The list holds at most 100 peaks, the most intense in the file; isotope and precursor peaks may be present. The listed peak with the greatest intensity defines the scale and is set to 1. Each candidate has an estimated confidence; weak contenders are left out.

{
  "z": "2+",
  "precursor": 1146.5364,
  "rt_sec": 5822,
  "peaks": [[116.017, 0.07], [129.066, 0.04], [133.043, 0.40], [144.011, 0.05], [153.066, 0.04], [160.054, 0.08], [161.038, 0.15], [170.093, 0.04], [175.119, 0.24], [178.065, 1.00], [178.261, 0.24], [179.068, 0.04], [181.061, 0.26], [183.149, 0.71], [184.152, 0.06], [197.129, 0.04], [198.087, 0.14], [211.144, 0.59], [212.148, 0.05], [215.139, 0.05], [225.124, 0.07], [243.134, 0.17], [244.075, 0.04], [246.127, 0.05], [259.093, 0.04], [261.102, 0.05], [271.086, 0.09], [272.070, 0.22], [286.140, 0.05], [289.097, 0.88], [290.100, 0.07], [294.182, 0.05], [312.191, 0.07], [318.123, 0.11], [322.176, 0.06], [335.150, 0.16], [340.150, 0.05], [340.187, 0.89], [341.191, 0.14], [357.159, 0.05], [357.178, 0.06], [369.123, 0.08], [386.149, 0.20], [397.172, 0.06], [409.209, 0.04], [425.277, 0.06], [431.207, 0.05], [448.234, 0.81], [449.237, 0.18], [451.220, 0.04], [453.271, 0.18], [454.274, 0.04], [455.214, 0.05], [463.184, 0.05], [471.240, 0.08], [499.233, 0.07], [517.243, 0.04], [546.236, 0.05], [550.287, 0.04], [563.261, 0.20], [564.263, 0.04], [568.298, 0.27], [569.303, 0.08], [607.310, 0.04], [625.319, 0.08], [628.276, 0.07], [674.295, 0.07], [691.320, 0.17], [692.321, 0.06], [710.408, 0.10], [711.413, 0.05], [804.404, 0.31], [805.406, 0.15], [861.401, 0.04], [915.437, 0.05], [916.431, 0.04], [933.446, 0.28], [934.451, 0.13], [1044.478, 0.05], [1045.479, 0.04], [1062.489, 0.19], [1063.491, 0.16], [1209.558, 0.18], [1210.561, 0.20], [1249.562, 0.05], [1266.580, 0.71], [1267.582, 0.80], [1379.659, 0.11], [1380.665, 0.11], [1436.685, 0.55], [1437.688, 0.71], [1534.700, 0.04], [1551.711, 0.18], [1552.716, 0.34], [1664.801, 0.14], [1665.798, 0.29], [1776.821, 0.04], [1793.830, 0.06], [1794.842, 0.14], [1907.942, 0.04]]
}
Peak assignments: [(133.043, "Imm-C(cam)"), (175.119, "y1"), (183.149, "internal-PL-CO"), (184.152, "internal-PL-CO M+1"), (211.144, "internal-PL"), (212.148, "internal-PL M+1"), (215.139, "internal-LE-CO"), (225.124, "internal-LE-H2O"), (243.134, "internal-LE"), (259.093, "internal-EE"), (261.102, "a2"), (271.086, "b2-H2O"), (272.070, "b2-NH3"), (286.140, "internal-LDG"), (289.097, "b2"), (290.100, "b2 M+1"), (318.123, "y2-NH3"), (322.176, "internal-PLE-H2O"), (335.150, "y2"), (340.187, "internal-PLE"), (341.191, "internal-PLE M+1"), (357.178, "internal-LQD"), (369.123, "b3-NH3"), (386.149, "b3"), (431.207, "y3-NH3"), (448.234, "y3"), (449.237, "y3 M+1"), (453.271, "internal-PLEL"), (454.274, "internal-PLEL M+1"), (463.184, "internal-GFEE"), (471.240, "a4"), (499.233, "b4"), (546.236, "y4-NH3"), (563.261, "y4"), (564.263, "y4 M+1"), (568.298, "internal-PLELD"), (569.303, "internal-PLELD M+1"), (625.319, "internal-PLELDG"), (628.276, "b5"), (674.295, "y5-NH3"), (691.320, "y5"), (692.321, "y5 M+1"), (804.404, "y6"), (805.406, "y6 M+1"), (915.437, "y7-H2O"), (933.446, "y7"), (934.451, "y7 M+1"), (1044.478, "y8-H2O"), (1045.479, "y8-H2O M+1"), (1062.489, "y8"), (1063.491, "y8 M+1"), (1209.558, "y9"), (1210.561, "y9 M+1"), (1249.562, "y10-NH3"), (1266.580, "y10"), (1267.582, "y10 M+1"), (1379.659, "y11"), (1380.665, "y11 M+1"), (1436.685, "y12"), (1437.688, "y12 M+1"), (1551.711, "y13"), (1664.801, "y14"), (1665.798, "y14 M+1"), (1776.821, "y15-NH3"), (1793.830, "y15")]
Proposed peptide: C(cam)QPLELDGLGFEELQDLC(cam)R [99%]
Calculated monoisotopic mass: 2291.0562 Da | Precursor mass error: +0.9 ppm | Explained intensity: 79% | Bond coverage: 17 of 18 | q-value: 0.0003 | Source protein: Troponin I, cardiac muscle (Tnni3, P48787) | Residues the ladder does not order: C1-Q2

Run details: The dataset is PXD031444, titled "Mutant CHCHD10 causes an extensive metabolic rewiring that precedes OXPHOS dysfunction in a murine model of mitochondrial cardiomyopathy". Derived from Mus musculus. The sample: material: heart. Digestion protease: trypsin. The spectra come from Orbitrap Fusion Lumos, and fragmentation was by HCD.